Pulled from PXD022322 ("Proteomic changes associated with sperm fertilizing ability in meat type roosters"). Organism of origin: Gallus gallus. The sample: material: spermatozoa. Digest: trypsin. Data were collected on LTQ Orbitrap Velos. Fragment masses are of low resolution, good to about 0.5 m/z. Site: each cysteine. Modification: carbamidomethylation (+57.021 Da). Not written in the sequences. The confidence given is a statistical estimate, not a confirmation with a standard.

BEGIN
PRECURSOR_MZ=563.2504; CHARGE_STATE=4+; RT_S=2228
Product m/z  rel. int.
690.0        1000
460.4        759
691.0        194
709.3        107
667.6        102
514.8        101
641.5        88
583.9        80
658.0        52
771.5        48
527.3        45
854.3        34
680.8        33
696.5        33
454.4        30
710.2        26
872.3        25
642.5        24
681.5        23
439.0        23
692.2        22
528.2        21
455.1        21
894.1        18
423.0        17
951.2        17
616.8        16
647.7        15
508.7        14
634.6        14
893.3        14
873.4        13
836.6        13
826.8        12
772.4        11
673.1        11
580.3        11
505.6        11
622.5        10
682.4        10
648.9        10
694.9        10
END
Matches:
1. YSVDDEYPDLSVHNNHM[+15.9949]AK: high
Elemental formula: C96H140N26O35S | Calculated monoisotopic mass: 2248.9695 Da | Matched intensity: 77% | Backbone bonds with an ion: 6 of 18 | Source protein: Creatine kinase B-type (CKB, P05122) | Location: 14-32 | Neutral mass: 2248.972 Da | Order not fixed by the main ion series: Y1-S2, V3-E6, S11-K19
Identified fragments: 460.4 y12^3, 514.8 y13^3, 527.3 y9^2, 583.9 y10^2, 641.5 y11^2, 667.6 y17^3, 690.0 y12^2, 709.3 b6, 710.2 b6 13C, 771.5 y13^2, 854.3 b7-H2O, 872.3 b7, 873.4 b7 13C